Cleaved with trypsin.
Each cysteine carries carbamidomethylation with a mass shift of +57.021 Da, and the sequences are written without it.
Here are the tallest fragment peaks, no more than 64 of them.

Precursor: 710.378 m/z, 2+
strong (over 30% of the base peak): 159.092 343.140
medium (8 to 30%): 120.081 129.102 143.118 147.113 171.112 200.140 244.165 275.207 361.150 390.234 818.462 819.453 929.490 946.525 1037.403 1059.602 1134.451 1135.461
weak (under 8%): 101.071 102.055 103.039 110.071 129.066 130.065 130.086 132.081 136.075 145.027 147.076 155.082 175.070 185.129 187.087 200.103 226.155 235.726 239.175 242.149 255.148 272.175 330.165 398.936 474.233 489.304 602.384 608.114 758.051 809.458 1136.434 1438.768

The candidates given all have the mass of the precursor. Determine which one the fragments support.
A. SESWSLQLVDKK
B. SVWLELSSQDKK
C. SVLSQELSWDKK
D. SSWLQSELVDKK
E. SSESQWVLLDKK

Answer: D

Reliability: 99%
What each peak is:
| m/z | ion |
|---|---|
| 101.071 | imm. Q |
| 102.055 | imm. E |
| 129.102 | y(1)-H2O |
| 130.086 | y(1)-NH3 |
| 147.076 | a(2) |
| 147.113 | y(1) |
| 159.092 | imm. W |
| 175.070 | b(2) |
| 242.149 | internal LQ |
| 275.207 | y(2) |
| 330.165 | internal SEL |
| 343.140 | b(3)-H2O |
| 361.150 | b(3) |
| 390.234 | y(3) |
| 474.233 | b(4) |
| 489.304 | y(4) |
| 602.384 | y(5) |
| 818.462 | y(7) |
| 929.490 | y(8)-NH3 |
| 946.525 | y(8) |
| 1059.602 | y(9) |